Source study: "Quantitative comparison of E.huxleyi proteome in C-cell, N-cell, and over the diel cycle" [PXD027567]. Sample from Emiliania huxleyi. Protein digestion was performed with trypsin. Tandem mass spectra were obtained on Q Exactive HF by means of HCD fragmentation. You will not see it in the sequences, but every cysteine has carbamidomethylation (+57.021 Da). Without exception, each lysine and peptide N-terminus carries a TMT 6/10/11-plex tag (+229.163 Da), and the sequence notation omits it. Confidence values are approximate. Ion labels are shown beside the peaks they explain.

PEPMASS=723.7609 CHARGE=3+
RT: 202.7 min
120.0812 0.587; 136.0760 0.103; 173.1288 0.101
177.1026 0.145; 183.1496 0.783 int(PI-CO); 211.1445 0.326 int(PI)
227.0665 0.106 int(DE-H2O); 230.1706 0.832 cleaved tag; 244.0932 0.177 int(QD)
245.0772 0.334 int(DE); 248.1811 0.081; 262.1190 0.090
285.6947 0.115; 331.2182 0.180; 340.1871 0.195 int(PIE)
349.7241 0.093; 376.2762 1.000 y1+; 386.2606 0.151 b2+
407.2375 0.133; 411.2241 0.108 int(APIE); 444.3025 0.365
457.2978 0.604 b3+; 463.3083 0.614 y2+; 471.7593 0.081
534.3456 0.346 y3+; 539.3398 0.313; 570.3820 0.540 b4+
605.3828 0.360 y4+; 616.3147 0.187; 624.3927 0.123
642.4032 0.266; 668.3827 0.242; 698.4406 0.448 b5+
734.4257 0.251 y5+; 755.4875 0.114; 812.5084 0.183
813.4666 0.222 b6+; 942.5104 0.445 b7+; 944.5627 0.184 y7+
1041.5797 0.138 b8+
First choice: GVALQDEVLAPIEAASK - confident
Theoretical neutral mass: 2168.2458 Da | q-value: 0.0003 | From protein: Tudor domain-containing protein (EMIHUDRAFT_452958, R1BI48) | Taxon: Emiliania huxleyi | Observed mass: 2168.261 Da | Residues whose order the peaks leave open: G1-V2, L9-A10, P11-I12